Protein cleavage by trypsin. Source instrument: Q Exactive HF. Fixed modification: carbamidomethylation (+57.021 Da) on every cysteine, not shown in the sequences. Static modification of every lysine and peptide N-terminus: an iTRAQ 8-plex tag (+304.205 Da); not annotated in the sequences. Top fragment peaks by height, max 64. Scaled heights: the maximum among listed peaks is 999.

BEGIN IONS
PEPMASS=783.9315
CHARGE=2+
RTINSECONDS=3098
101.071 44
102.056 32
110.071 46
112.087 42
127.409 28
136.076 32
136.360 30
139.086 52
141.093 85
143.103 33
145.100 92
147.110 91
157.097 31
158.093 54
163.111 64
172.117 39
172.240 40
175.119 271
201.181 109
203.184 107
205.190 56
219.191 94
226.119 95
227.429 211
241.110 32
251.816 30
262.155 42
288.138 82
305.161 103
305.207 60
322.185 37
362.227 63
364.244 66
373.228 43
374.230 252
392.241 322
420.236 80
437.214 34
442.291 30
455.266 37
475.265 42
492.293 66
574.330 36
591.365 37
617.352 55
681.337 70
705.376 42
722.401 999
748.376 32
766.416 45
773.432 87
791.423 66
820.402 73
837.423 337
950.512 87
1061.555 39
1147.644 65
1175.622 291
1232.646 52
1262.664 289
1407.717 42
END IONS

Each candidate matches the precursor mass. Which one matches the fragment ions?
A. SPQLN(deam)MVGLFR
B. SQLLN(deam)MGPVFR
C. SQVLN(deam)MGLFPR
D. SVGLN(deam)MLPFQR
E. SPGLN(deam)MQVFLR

Option A: SPQLN(deam)MVGLFR.

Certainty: 99%
What each peak is: 722.401 -> y6, 837.423 -> y7, 392.241 -> b1, 1175.622 -> y10, 175.119 -> y1, 305.161 -> y2-NH3, 226.119 -> int. PQ, 950.512 -> y8, 288.138 -> int. MVG, 820.402 -> y7-NH3, 492.293 -> y4, 364.244 -> a1, 617.352 -> b3, 158.093 -> y1-NH3, 101.071 -> imm(Q), 705.376 -> y6-NH3, 112.087 -> imm(R-NH3), 475.265 -> y4-NH3, 1061.555 -> y9-NH3, 591.365 -> y5, 322.185 -> y2, 574.330 -> y5-NH3, 157.097 -> int. VG